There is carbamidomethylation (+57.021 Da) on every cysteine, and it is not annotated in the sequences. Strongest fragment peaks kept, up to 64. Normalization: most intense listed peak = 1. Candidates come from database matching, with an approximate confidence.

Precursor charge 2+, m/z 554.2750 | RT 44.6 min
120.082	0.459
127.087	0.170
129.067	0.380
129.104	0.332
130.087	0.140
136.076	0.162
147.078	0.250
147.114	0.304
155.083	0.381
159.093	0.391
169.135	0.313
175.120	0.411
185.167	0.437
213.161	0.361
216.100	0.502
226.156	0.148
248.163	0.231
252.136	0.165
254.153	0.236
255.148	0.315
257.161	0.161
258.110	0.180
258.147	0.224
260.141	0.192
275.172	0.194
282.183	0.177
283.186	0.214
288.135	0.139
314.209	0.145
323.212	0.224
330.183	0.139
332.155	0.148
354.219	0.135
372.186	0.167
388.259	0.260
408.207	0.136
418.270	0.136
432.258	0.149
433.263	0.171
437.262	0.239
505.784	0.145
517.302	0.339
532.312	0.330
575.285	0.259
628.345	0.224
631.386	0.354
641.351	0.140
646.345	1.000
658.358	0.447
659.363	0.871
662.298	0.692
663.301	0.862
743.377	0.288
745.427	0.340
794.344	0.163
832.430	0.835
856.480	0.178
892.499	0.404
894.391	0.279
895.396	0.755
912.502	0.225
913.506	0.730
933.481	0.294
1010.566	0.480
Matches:
1. SSTWEQ(+0.98)LQK - 99%
Modified residues: deamidation on Q6
Elemental formula: C48H74N12O18
Calculated monoisotopic mass: 1106.5244 Da
Intensity explained: 25%
Cleavages seen: 7 of 8
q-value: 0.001
Identified fragments: y1-H2O+ at 129.104; y1-NH3+ at 130.087; a2+ at 147.078; y1+ at 147.114; imm. W at 159.093; y2-H2O+ at 257.161; b3-H2O+ at 258.110; y2-NH3+ at 258.147; y2+ at 275.172; y3+ at 388.259; y6-NH3++ at 408.207; y4+ at 517.302; y5+ at 646.345; y6+ at 832.430; y7+ at 933.481

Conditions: Peptides were generated by digestion with trypsin. Instrument: Orbitrap Fusion Lumos, HCD.